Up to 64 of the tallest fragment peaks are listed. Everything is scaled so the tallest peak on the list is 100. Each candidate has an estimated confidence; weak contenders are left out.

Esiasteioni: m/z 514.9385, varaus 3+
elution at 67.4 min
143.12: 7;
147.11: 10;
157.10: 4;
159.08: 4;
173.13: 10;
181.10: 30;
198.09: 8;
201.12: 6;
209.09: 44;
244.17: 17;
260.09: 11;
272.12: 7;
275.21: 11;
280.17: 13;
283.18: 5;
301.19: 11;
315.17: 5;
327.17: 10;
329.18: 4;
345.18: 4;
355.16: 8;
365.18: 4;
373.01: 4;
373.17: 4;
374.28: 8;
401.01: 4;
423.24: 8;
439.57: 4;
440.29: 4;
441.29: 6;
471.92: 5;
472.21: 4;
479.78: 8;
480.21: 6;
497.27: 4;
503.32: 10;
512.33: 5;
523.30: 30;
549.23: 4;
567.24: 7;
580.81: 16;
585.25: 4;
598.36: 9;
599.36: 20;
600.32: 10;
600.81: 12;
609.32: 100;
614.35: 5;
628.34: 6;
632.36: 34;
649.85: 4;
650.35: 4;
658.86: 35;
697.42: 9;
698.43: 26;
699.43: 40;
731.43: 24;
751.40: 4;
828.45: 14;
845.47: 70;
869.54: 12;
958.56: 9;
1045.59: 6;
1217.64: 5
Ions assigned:
m/z 147.11: y1
m/z 275.21: y2
m/z 374.28: y3
m/z 503.32: y4
m/z 632.36: y5
m/z 731.43: y6
m/z 845.47: y7
m/z 423.24: y7(2+)
m/z 958.56: y8
m/z 479.78: y8(2+)
m/z 1045.59: y9
m/z 523.30: y9(2+)
m/z 580.81: y10(2+)
m/z 1217.64: y11
m/z 609.32: y11(2+)
m/z 658.86: y12(2+)
m/z 439.57: y12(3+)
m/z 471.92: y13(3+)
m/z 585.25: b6
m/z 614.35: y5-18
m/z 828.45: y7-17
m/z 600.32: y11-18(2+)
m/z 600.81: y11-17(2+)
m/z 649.85: y12-18(2+)
m/z 650.35: y12-17(2+)
m/z 209.09: b2-18
m/z 365.18: b4-18
m/z 480.21: b5-18
m/z 567.24: b6-18
m/z 157.10: internal VG
m/z 173.13: internal SI-28
m/z 201.12: internal SI
m/z 260.09: internal GDS
m/z 272.12: internal VGD
m/z 315.17: internal SIN
m/z 373.17: internal GDSI
m/z 472.21: internal NVEE
Suggested sequence: EPVGDSINVEEVKK
Confidence: 99%
Precursor mass error: -0.0 ppm
Matched intensity: 67%
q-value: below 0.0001
From protein: Proliferation marker protein Ki-67 (Mki67, E9PVX6)
Residues: 2695-2708
Species: Mus musculus

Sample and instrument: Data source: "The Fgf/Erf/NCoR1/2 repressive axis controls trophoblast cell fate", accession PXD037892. The sample was prepared from Mus musculus. The sample: strain: TSGFP trophoblast stem cell line; material: trophoblast stem cells; genotype: Tbl1x-3xFlag overexpression; treatment: PD0325901; dose: 3 µM; extract: anti-FLAG co-immunoprecipitation of nuclear extract, on-bead digest; method: Orbitrap Fusion Lumos. Digest: trypsin. Fragmentation was done with HCD.